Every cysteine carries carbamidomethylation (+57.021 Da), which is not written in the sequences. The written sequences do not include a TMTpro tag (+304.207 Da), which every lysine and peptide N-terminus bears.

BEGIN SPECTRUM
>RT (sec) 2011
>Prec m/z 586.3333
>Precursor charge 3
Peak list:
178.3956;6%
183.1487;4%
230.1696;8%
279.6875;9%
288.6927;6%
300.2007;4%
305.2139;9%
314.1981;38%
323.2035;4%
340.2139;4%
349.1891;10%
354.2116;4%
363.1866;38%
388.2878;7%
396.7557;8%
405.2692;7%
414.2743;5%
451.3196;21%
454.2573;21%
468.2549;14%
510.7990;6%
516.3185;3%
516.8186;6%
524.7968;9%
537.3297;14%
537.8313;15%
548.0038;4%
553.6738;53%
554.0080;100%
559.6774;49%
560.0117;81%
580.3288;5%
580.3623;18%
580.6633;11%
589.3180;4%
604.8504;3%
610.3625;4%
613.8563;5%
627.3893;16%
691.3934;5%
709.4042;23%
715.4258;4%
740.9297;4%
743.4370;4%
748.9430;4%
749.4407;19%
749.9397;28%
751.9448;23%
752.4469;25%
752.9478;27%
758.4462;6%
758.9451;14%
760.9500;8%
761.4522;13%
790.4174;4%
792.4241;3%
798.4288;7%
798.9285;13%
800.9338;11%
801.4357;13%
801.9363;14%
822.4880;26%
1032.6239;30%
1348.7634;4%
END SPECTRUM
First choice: PRS(ph)PILEEK [99%]
Modified residues: phosphorylation on S3
Elemental formula: C63[13C]14H132N15[15N]4O24P
Error: -0.0 ppm
Intensity explained: 44%
Backbone bonds with an ion: 6 of 8
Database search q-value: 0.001
Protein's organism: Homo sapiens
Order not fixed by the main ion series: P1-R2, P4-I5
Fragment assignments: 554.0080 p-98(3+) M+1; 553.6738 p-98(3+); 314.1981 b3-98(2+); 363.1866 b3(2+); 1032.6239 y6; 822.4880 y4; 709.4042 y3; 451.3196 y1; 580.3623 y2; 627.3893 b3-98; 468.2549 b5(2+); 279.6875 b2(2+); 524.7968 b6(2+); 305.2139 cleaved tag; 516.8186 y6(2+); 691.3934 y3-18; 580.3288 p-18(3+); 589.3180 b7(2+); 604.8504 b8-98(2+)

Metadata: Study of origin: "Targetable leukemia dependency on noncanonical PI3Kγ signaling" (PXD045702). Sample origin: Homo sapiens. Recorded for this sample: extract: phosphopeptide enrichment (Fe-NTA). Protein digestion was performed with trypsin. Acquired on Orbitrap Fusion Lumos with HCD.